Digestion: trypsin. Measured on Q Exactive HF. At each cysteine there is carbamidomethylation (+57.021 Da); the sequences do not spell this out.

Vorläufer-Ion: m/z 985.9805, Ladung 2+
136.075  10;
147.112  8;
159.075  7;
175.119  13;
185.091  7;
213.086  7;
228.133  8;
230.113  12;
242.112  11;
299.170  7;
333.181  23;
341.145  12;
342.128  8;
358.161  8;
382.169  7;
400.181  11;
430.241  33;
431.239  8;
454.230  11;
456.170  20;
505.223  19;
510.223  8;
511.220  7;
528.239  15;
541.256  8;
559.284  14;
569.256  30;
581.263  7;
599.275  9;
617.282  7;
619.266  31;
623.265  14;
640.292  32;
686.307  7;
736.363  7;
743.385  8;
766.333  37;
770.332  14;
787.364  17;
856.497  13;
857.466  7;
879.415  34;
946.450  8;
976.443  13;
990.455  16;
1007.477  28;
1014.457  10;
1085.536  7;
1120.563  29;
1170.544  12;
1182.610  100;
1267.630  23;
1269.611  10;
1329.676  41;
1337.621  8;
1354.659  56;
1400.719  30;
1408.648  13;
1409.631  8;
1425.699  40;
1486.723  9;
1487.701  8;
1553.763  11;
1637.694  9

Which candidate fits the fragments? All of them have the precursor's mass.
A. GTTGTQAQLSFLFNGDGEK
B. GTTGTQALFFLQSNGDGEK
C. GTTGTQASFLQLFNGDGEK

Choose C, GTTGTQASFLQLFNGDGEK.

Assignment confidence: confident, 99%
Labelled peaks: 147.11 (y1+) | 333.18 (y3+) | 505.22 (y5+) | 619.27 (y6+) | 766.33 (y7+) | 879.42 (y8+) | 1007.48 (y9+) | 1120.56 (y10+) | 1267.63 (y11+) | 1354.66 (y12+) | 1425.70 (y13+) | 1553.76 (y14+) | 159.08 (b2+) | 617.28 (b7+) | 990.46 (y9-NH3+) | 1337.62 (y12-NH3+) | 242.11 (b3-H2O+) | 400.18 (b5-H2O+) | 528.24 (b6-H2O+) | 599.28 (b7-H2O+) | 686.31 (b8-H2O+) | 946.45 (b10-H2O+) | 230.11 (int TQ)
Further peaks fit a co-eluting peptide: DPENLAFPNDLAIEPASR [z=2] - 175.12 (y1+) | 213.09 (b2+) | 342.13 (b3+) | 430.24 (y4+) | 456.17 (b4+) | 559.28 (y5+) | 569.26 (b5+) | 640.29 (b6+) | 787.36 (b7+) | 1182.61 (y11+) | 1329.68 (y12+) | 1400.72 (y13+)